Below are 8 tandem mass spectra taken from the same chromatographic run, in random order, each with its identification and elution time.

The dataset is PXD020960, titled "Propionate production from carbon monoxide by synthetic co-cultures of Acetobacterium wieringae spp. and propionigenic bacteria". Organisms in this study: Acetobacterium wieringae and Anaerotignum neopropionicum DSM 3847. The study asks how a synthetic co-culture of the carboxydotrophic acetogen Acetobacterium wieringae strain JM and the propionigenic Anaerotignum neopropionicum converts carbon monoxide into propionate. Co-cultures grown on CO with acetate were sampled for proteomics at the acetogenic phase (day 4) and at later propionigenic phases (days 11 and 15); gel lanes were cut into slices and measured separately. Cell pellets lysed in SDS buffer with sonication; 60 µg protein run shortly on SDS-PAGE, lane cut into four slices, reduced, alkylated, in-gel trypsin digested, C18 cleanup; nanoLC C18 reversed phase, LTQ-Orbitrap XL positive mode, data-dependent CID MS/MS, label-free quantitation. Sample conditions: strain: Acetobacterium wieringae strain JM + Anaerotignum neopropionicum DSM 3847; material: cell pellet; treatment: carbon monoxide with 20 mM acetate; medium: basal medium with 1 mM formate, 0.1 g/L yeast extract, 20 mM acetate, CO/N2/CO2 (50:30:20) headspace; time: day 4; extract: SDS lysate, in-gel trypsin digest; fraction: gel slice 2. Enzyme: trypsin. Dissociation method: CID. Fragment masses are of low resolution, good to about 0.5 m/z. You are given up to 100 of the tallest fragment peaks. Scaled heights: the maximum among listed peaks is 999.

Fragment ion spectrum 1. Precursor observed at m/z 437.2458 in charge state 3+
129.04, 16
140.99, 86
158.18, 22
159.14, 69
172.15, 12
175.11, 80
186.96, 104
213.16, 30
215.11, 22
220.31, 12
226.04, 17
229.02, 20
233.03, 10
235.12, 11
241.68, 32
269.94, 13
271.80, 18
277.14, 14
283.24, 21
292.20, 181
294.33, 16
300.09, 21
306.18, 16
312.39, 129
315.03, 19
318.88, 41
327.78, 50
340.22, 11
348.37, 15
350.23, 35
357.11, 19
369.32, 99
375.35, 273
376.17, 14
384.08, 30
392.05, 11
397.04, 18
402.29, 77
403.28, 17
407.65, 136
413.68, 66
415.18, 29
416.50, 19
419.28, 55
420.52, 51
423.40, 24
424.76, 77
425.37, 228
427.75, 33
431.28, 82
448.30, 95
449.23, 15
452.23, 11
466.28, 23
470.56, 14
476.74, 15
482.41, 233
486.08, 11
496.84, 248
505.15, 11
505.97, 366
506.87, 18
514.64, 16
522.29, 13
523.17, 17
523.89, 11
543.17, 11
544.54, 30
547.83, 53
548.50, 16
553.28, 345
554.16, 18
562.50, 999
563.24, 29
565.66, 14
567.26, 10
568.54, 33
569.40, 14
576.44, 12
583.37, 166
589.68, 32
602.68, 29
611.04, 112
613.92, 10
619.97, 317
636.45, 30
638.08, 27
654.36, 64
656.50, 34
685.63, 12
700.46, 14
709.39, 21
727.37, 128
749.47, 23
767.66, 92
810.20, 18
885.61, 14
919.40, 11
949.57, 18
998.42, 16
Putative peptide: ADIDKLATGLHR
Confidence: 99%
Explained peaks:
562.50 y10^2
505.97 y9^2
619.97 y11^2
375.35 y7-18^2 or y10^3
496.84 y9-18^2
482.41 y4
425.37 y3
292.20 y5^2
583.37 y5
312.39 y2
727.37 b7
611.04 y11-18^2
186.96 b2
448.30 y8^2
767.66 y7
431.28 precursor-18^3
175.11 y1
159.14 a2
654.36 y6
327.78 y6^2
656.50 b6
568.54 b11^2
241.68 y4^2
636.45 y6-18
415.18 b4
749.47 y7-18
158.18 y1-17
300.09 b3
tR = 19.9 min

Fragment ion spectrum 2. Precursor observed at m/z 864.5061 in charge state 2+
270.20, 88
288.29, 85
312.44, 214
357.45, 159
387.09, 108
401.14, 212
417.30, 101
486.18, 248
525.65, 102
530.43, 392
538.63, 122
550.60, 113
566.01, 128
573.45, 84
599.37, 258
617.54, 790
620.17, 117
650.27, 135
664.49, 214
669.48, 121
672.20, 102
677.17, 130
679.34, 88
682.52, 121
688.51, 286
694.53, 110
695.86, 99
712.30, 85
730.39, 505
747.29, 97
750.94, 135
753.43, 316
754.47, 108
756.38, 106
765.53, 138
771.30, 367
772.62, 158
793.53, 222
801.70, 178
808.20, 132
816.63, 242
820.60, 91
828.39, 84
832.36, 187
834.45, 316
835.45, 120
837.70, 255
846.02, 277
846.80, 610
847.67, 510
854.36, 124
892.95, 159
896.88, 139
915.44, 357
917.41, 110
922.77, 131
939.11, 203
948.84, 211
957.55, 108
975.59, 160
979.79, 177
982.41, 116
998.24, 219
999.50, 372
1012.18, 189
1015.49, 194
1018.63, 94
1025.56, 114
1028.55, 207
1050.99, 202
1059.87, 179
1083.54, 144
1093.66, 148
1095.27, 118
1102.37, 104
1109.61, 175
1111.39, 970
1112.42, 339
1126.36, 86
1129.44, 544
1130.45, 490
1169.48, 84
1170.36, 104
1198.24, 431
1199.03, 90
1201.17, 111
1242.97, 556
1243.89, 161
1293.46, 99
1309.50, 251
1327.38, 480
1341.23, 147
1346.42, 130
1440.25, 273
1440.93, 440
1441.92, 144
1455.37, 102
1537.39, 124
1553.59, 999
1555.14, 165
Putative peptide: SGEIVLTANIISELIR
Confidence: 90%
Explained peaks:
1553.59 b15
1111.39 b11
617.54 y5
1242.97 y11
1129.44 y10
730.39 y6
1130.45 y10 M+1
1327.38 b13
1440.93 b14
530.43 y4
771.30 b8
1112.42 b11 M+1
753.43 b8-18
599.37 b6
486.18 b5
401.14 y3
1028.55 y9
1243.89 y11 M+1
1441.92 b14 M+1
387.09 b4
957.55 y8
754.47 b8-18 M+1
270.20 y2-18
288.29 y2
tR = 56.8 min

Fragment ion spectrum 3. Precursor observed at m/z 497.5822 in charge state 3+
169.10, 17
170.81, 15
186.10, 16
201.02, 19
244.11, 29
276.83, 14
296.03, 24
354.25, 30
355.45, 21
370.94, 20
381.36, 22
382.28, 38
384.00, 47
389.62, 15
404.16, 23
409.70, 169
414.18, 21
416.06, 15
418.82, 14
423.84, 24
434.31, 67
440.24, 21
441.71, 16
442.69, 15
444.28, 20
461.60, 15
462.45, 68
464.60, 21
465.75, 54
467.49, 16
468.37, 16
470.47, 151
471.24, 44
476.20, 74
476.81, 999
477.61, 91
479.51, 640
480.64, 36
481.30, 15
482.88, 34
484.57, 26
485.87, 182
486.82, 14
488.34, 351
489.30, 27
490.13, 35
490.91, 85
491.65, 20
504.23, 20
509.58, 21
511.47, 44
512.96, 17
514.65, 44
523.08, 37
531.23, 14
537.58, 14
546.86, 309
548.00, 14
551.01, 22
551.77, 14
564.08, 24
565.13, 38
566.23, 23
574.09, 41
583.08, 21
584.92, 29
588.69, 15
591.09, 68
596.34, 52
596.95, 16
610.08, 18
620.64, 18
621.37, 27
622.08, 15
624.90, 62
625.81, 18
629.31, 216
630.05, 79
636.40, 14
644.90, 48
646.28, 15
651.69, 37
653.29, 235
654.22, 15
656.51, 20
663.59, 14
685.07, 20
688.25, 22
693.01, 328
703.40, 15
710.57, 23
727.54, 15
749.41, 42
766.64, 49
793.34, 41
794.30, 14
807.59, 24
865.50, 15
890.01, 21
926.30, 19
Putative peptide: ANGGVAGM(+15.99)EAVNKEK
Confidence: 99%
Explained peaks:
546.86 y10^2
653.29 y13^2
409.70 y7^2
470.47 b6
624.90 y12^2
596.34 y11^2
482.88 y8^2
404.16 y3
688.25 y6
tR = 8.7 min

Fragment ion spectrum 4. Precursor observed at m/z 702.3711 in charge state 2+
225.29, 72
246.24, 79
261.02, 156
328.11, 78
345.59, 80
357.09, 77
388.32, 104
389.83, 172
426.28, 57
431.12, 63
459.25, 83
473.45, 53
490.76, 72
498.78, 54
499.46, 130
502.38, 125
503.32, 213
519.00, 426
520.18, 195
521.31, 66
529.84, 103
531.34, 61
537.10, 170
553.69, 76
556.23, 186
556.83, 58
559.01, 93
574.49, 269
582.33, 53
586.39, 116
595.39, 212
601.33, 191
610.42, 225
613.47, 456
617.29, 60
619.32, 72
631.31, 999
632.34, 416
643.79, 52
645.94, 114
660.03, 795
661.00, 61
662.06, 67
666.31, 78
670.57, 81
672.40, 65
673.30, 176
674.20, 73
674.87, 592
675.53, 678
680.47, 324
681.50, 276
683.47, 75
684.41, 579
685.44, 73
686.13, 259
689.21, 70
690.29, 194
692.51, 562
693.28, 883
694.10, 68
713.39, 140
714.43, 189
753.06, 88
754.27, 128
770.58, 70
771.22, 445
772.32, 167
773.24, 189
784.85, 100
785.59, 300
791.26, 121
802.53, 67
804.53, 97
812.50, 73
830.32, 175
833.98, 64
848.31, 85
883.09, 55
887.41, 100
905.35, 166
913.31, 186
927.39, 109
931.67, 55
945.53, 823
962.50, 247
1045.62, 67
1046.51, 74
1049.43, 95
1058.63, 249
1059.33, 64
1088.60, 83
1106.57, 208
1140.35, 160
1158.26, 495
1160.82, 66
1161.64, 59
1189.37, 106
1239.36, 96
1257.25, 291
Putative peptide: ITMLC(+57.02)ATGGPGVVK
Confidence: 99%
Explained peaks:
693.28 precursor-18^2
945.53 y10
613.47 y7
785.59 y9
1058.63 y11
595.39 y12^2 or y7-18
690.29 b6
601.33 b5-18
714.43 y8
556.23 y6
830.32 b8-18
905.35 b9
499.46 y5
791.26 b7
645.94 y13^2
529.84 y11^2
887.41 b9-18
848.31 b8
459.25 b4
246.24 y2
619.32 b5
672.40 b6-18
473.45 y10^2
tR = 25.5 min

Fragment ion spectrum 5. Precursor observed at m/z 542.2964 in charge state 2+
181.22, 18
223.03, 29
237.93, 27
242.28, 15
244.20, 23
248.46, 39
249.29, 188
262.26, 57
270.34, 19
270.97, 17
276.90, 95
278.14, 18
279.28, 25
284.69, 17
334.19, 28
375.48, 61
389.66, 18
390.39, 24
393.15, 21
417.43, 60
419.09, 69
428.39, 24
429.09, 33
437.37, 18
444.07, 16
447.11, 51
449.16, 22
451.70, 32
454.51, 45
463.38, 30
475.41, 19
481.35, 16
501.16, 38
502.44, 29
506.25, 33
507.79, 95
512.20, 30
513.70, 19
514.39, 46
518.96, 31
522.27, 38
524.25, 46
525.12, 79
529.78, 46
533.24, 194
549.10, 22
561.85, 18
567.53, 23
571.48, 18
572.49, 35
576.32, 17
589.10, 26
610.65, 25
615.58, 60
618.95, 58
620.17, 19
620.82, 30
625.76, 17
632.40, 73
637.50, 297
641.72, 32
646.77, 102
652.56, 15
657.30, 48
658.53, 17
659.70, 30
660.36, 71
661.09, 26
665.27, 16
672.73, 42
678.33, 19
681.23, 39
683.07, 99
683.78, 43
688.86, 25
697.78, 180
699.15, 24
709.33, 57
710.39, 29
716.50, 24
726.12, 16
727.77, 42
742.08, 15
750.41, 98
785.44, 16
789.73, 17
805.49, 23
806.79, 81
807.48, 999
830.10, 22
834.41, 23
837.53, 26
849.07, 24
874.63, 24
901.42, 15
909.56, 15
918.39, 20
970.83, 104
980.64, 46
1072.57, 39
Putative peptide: LYGLDFISR
Confidence: 99%
Explained peaks:
807.48 y7
637.50 y5
533.24 precursor-18^2
249.29 a2
970.83 y8
750.41 y6
276.90 b2
262.26 y2
709.33 b6
522.27 y4
710.39 b6 M+1
334.19 b3
244.20 y2-18
tR = 38.6 min

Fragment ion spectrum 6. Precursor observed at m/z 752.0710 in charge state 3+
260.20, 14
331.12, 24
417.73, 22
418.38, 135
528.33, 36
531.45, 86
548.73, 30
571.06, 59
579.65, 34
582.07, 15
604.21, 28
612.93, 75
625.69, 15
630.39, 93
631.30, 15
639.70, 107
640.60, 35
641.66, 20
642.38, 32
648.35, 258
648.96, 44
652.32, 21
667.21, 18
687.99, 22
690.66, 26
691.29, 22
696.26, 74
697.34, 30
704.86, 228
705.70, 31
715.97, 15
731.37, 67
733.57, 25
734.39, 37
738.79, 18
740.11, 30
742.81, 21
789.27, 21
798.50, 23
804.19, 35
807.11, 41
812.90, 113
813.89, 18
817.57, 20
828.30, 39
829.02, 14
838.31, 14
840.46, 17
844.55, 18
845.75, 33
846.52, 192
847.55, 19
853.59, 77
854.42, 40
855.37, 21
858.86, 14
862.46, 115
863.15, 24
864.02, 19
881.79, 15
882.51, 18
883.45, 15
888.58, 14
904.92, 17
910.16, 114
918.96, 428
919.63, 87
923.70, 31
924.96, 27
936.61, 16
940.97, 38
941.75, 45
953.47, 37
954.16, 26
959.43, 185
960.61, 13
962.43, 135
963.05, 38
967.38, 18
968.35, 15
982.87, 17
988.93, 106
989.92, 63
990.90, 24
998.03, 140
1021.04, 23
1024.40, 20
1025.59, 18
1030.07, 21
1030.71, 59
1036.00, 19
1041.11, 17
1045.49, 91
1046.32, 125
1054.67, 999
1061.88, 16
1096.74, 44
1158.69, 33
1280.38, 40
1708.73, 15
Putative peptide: KNVGENPDLEQALDTVLSAIK
Confidence: 99%
Explained peaks:
1054.67 b20^2
918.96 b17^2
648.35 b12^2
704.86 b13^2
846.52 y8
959.43 y9
962.43 b18^2
418.38 y4
862.46 b16^2
910.16 b17-18^2
812.90 b15^2
639.70 b12-18^2 or b12-17^2
988.93 b19-18^2
630.39 y6
1045.49 b20-18^2
531.45 y5
612.93 b11^2
731.37 y7
1030.71 y10
807.11 y15^2
528.33 b5
1158.69 y11
642.38 b6
548.73 b10^2
331.12 y3
847.55 y8 M+1
631.30 y6 M+1
960.61 y9 M+1
tR = 55.6 min

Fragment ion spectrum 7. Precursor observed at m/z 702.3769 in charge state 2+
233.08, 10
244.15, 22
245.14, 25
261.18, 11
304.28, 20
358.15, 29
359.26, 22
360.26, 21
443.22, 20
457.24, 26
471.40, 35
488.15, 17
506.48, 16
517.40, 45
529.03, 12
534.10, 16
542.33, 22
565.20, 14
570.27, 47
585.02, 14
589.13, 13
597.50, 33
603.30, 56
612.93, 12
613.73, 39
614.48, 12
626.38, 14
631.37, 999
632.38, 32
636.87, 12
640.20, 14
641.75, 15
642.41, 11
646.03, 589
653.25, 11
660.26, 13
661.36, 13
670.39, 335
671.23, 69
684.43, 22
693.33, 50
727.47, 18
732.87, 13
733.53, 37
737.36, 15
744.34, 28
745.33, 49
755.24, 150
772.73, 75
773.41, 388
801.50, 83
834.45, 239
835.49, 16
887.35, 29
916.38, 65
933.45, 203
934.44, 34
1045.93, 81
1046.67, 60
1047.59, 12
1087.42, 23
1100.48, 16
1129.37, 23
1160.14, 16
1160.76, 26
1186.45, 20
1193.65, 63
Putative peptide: IPM(+15.99)IVTTDAEVAK
Confidence: 99%
Explained peaks:
646.03 y12^2
834.45 y8
933.45 y9
1193.65 y11
1046.67 y10
570.27 b5
517.40 y5
733.53 y7
471.40 b4
934.44 y9 M+1
597.50 y11^2
887.35 b8
358.15 b3
1087.42 b10
542.33 a5
1186.45 b11
443.22 a4
835.49 y8 M+1
1047.59 y10 M+1
tR = 23.3 min

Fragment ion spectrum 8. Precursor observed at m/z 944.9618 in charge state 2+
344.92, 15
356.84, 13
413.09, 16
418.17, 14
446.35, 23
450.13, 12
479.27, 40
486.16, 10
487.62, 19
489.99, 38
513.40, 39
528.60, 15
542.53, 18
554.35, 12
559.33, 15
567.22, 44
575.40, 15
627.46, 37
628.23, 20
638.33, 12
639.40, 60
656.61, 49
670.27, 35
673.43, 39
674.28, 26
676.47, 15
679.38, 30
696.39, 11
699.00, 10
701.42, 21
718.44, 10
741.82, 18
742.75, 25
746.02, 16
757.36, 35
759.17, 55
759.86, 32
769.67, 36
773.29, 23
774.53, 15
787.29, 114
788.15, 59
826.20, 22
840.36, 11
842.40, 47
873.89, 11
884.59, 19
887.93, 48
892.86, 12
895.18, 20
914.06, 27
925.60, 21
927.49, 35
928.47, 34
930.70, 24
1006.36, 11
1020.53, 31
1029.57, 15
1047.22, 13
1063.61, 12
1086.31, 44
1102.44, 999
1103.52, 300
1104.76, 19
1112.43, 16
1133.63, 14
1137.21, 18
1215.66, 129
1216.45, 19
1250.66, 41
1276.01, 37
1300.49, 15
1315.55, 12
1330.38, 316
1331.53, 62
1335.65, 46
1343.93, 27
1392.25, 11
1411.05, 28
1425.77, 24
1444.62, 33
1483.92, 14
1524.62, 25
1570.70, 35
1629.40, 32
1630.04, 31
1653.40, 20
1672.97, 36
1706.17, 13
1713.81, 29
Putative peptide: VC(+57.02)DAIDIPYYTVNFAK
Confidence: 99%
Explained peaks:
1102.44 y9
1330.38 y11
1103.52 y9 M+1
1215.66 y10
787.29 b7
1331.53 y11 M+1
788.15 b7 M+1
842.40 y7
479.27 y4
679.38 y6
1524.62 b13
1425.77 y12-18
tR = 40.6 min